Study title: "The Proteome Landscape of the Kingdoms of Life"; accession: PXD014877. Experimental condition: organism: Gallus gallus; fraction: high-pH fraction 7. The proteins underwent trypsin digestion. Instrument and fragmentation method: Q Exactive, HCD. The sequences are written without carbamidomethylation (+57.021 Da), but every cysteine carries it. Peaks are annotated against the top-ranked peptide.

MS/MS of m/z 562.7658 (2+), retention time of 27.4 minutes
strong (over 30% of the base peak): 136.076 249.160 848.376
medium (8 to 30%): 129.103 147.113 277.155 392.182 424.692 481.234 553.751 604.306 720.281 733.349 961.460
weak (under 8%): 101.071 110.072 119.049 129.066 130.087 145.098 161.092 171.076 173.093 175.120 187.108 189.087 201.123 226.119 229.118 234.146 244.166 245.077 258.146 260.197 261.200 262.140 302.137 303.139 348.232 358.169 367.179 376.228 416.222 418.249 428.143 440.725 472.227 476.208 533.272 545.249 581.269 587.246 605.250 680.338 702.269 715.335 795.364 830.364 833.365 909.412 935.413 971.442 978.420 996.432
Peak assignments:
y(1)-H2O 129.103
y(1)-NH3 130.087
immonium Y 136.076
y(1) 147.113
internal LD-CO 201.123
internal LD 229.118
internal DE 245.077
a(2) 249.160
y(2) 262.140
b(2) 277.155
y(6)-H2O++ 358.169
y(6)++ 367.179
b(3) 392.182
y(7)++ 424.692
y(8)-H2O++ 472.227
y(8)++ 481.234
y(4) 533.272
y(5) 604.306
y(6)-H2O 715.335
y(6) 733.349
y(7)-H2O 830.364
y(7) 848.376
y(8) 961.460
b(8) 978.420
Assignment: YLDEADRDK
Match probability: 99%
Close rivals: nothing close
Theoretical neutral mass: 1123.5146 Da
Bond coverage: 7 of 8
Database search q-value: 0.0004
Observed mass: 1123.517 Da